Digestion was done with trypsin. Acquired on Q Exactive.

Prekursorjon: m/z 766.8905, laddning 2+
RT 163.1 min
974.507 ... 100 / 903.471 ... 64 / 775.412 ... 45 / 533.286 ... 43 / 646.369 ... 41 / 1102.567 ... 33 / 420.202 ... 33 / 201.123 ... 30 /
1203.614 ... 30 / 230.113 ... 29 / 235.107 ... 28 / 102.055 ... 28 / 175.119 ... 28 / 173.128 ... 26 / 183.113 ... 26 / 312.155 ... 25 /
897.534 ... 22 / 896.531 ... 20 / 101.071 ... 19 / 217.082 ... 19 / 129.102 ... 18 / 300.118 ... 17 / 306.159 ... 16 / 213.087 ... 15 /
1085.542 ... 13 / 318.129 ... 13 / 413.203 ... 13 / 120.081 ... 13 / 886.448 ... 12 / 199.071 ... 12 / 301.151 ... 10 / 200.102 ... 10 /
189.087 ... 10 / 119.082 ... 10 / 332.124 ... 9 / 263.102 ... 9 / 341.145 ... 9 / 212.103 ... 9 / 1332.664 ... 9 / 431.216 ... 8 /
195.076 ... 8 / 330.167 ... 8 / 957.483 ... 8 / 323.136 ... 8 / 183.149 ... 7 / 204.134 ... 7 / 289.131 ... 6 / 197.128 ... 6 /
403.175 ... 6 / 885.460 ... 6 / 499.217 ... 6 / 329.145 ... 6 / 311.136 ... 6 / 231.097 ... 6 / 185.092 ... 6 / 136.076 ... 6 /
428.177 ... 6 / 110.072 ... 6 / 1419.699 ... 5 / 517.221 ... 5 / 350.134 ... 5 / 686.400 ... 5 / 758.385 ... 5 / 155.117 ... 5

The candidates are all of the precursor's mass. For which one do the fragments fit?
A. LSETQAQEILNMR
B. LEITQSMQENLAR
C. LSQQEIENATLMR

Final answer: A, LSETQAQEILNMR.

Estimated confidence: near certain
Ion assignments: 175.119 = y1; 306.159 = y2; 420.202 = y3; 533.286 = y4; 646.369 = y5; 775.412 = y6; 903.471 = y7; 974.507 = y8; 1102.567 = y9; 1203.614 = y10; 1332.664 = y11; 1419.699 = y12; 201.123 = b2; 330.167 = b3; 431.216 = b4; 289.131 = y2-NH3; 403.175 = y3-NH3; 885.460 = y7-H2O; 886.448 = y7-NH3; 957.483 = y8-NH3; 1085.542 = y9-NH3; 183.113 = b2-H2O; 312.155 = b3-H2O; 413.203 = b4-H2O; 173.128 = a2; 189.087 = internal-SE-CO; 199.071 = internal-SE-H2O; 200.102 = internal-QA; 212.103 = internal-TQ-H2O; 213.087 = internal-ET-H2O; 217.082 = internal-SE; 230.113 = internal-TQ; 231.097 = internal-ET; 300.118 = internal-SET-H2O; 301.151 = internal-TQA; 311.136 = internal-AQE-H2O; 318.129 = internal-SET; 329.145 = internal-AQE; 101.071 = imm. Q; 102.055 = imm. E